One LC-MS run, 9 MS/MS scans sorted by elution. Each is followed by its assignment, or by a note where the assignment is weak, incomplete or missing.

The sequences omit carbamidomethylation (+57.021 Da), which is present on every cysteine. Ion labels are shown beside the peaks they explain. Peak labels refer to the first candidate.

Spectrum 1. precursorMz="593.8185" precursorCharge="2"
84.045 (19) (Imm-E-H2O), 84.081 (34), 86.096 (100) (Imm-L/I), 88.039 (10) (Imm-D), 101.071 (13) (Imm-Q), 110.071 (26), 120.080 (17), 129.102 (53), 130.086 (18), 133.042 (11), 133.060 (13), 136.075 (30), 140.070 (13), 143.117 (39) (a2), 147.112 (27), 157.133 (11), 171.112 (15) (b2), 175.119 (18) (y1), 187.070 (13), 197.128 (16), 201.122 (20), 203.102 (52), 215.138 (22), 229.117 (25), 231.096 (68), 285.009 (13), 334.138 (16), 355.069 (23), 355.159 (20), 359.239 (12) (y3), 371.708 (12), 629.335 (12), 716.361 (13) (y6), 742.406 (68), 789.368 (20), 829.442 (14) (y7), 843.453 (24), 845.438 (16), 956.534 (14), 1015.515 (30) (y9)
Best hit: AVGELQNDAIR selected as M+1 [likely]
Measured neutral mass: 1185.622 Da (M+1 peak)

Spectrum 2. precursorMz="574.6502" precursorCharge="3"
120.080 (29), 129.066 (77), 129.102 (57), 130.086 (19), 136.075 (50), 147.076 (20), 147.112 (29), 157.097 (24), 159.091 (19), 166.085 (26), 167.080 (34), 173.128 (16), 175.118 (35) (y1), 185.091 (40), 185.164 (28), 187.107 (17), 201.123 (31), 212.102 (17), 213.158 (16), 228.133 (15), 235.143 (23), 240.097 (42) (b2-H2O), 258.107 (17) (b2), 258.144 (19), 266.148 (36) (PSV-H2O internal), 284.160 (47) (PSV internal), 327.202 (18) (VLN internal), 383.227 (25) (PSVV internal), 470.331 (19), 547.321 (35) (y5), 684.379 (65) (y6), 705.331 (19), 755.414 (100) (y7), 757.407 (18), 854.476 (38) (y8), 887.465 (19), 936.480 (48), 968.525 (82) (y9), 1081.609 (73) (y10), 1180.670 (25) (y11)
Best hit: EQPSVVLNVAHTTAVR selected as M+1 [confident]
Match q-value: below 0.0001; Measured neutral mass: 1720.929 Da (M+1 peak)

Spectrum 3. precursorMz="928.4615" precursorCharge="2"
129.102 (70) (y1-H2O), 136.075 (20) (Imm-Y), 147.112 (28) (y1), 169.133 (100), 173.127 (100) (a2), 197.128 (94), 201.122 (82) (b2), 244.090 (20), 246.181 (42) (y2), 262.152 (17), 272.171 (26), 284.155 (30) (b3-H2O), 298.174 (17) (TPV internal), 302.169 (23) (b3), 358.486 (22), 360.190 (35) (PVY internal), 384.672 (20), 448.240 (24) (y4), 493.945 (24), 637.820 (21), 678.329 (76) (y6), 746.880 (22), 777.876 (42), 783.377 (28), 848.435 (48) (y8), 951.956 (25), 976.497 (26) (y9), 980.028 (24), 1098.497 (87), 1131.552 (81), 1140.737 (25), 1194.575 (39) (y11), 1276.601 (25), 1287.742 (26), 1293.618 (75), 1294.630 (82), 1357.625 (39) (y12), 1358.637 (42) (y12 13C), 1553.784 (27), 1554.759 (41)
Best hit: SLTPVYAM(ox)QGITESDVK selected as M+1 [confident]
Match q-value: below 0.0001; Measured neutral mass: 1854.908 Da (M+1 peak)

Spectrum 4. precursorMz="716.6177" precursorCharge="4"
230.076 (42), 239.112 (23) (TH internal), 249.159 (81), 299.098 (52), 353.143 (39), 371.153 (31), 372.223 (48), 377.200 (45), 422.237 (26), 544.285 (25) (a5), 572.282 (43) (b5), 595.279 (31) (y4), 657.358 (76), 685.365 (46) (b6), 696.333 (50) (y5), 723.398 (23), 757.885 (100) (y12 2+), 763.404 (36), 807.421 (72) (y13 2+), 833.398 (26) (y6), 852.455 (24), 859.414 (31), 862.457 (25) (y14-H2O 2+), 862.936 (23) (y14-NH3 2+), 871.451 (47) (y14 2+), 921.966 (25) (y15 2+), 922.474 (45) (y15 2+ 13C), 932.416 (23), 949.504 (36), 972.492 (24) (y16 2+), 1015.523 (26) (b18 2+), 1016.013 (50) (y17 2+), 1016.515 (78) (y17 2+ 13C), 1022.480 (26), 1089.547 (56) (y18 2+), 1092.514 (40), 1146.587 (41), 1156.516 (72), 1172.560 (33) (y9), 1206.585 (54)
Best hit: IGYTHLFSTTQVSVRPLEHTQYER selected as M+1 [confident]
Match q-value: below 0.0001; Measured neutral mass: 2862.442 Da (M+1 peak)

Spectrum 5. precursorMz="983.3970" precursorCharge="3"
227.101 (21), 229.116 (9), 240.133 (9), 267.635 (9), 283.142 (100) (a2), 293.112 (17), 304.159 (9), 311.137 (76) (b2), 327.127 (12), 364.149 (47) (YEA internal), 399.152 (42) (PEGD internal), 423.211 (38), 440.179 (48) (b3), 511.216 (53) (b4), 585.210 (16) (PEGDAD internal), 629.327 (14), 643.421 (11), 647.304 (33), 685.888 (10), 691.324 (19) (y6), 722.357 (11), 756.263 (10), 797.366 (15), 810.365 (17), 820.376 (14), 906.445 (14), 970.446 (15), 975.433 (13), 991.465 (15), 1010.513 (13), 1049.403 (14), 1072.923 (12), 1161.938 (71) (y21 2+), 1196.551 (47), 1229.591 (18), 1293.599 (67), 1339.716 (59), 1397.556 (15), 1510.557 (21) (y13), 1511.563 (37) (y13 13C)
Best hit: FYEAIPEGDADEVDSDDEEEGDDEKK selected as M+2 [probable]
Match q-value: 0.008; Measured neutral mass: 2947.169 Da (M+2 peak)

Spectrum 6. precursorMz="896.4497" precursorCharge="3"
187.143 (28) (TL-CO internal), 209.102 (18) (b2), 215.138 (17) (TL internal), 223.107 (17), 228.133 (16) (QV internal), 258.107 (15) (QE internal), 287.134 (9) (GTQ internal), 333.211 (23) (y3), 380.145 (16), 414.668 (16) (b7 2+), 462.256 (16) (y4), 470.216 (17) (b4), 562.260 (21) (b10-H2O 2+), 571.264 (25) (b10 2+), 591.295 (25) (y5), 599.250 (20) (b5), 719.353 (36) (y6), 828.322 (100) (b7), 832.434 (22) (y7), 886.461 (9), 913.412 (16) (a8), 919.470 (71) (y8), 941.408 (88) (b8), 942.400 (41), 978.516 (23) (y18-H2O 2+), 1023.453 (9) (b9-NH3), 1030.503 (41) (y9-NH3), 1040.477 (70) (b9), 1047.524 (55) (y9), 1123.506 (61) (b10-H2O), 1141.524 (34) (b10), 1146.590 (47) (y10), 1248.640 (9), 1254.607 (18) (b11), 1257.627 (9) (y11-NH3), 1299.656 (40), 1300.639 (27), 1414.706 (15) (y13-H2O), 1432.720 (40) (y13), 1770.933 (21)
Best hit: HANFENDLVTLGTQVQSIQEESVK selected as M+1 [confident]
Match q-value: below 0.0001; Measured neutral mass: 2686.327 Da (M+1 peak)

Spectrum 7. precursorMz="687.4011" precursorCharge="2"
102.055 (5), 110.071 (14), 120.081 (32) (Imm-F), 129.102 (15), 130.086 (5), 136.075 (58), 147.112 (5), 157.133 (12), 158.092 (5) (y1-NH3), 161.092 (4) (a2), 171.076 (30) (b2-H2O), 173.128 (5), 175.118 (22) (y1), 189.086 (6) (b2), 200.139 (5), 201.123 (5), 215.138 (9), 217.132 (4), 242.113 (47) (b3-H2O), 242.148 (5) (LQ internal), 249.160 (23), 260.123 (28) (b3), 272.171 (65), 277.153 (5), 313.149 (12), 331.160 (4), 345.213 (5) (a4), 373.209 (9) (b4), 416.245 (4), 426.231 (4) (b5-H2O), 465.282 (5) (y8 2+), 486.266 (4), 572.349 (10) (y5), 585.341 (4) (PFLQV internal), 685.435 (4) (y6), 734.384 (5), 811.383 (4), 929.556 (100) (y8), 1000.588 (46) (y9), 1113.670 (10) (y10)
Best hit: TSAIAPFLQVLGR selected as M+1 [confident]
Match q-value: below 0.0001; Measured neutral mass: 1372.788 Da (M+1 peak)

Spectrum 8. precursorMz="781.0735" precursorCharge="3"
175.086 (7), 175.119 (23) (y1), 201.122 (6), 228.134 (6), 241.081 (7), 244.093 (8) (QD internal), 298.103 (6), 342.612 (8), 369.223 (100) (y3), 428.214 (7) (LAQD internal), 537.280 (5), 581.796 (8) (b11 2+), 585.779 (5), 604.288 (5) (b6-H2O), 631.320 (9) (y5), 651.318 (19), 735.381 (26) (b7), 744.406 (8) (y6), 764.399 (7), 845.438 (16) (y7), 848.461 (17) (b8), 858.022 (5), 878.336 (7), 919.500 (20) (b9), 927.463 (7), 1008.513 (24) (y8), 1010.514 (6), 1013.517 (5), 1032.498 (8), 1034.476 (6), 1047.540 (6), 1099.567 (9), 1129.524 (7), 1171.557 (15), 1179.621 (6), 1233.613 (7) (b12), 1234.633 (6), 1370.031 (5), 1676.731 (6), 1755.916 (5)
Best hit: EHGLQGILAQDAVYTIFDPPR selected as M+1 [confident]
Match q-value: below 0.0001; Measured neutral mass: 2340.199 Da (M+1 peak)

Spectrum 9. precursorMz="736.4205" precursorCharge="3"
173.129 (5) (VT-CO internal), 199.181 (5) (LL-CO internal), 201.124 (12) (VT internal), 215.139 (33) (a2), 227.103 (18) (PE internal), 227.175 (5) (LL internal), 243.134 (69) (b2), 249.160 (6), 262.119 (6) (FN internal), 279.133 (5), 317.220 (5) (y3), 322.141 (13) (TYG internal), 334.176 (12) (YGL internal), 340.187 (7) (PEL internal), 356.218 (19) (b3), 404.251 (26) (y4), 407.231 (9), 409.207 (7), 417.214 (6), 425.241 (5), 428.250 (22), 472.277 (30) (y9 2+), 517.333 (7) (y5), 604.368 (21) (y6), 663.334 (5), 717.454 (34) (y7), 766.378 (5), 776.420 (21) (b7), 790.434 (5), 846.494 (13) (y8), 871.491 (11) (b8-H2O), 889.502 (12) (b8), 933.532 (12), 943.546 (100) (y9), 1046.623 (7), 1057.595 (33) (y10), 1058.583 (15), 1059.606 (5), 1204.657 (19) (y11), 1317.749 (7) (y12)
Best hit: IEIVTYGLLFNPELSISGIK selected as M+1 [confident]
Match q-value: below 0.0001; Measured neutral mass: 2206.240 Da (M+1 peak)

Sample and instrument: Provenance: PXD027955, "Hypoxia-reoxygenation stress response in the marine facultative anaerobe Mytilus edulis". Sample organism: Mytilus edulis. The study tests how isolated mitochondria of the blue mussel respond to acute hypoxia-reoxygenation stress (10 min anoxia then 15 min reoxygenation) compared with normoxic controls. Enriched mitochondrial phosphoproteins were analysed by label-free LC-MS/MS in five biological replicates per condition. The sample: material: digestive gland mitochondria; extract: phosphoprotein enrichment; treatment: normoxic control. Protease: trypsin. Instrument used: Q Exactive.